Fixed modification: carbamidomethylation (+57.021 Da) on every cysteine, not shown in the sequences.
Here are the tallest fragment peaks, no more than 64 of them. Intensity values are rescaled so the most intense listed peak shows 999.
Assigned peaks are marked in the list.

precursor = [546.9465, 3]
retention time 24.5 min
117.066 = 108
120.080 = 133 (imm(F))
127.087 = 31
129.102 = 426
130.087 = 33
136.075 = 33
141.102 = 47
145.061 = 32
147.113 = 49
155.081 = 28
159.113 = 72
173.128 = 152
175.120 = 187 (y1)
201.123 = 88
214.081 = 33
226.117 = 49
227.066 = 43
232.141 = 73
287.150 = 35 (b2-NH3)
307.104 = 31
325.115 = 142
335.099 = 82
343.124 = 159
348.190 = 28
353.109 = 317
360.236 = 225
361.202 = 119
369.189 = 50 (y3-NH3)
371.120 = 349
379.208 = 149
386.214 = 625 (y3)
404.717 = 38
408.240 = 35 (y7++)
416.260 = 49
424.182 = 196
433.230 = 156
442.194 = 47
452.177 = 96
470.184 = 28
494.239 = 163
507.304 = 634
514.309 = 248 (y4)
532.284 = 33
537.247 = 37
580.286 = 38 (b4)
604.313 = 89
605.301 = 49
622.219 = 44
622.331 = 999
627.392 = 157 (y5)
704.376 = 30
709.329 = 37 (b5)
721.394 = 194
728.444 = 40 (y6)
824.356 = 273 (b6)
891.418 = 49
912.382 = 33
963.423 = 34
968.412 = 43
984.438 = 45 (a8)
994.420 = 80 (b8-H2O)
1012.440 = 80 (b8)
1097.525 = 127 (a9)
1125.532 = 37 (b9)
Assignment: FREFEDSTLKPNR
Probability: 0.99
Molecular formula: C72H111N21O23 | Mass error: +0.9 ppm | Bond coverage: 8 of 12 | Source protein: Versican core protein (VCAN, P13611) | Residues: 2524-2536 | Measured neutral mass: 1637.818 Da | Residues whose order the peaks leave open: F1-F4, P11-N12

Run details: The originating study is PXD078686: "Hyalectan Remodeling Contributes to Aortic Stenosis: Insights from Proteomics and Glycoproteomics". The sample was sourced from Homo sapiens. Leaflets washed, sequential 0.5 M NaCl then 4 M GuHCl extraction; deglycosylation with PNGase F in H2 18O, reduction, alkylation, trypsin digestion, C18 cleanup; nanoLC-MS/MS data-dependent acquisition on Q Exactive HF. The sample was digested using trypsin. Instrument: Q Exactive HF, HCD.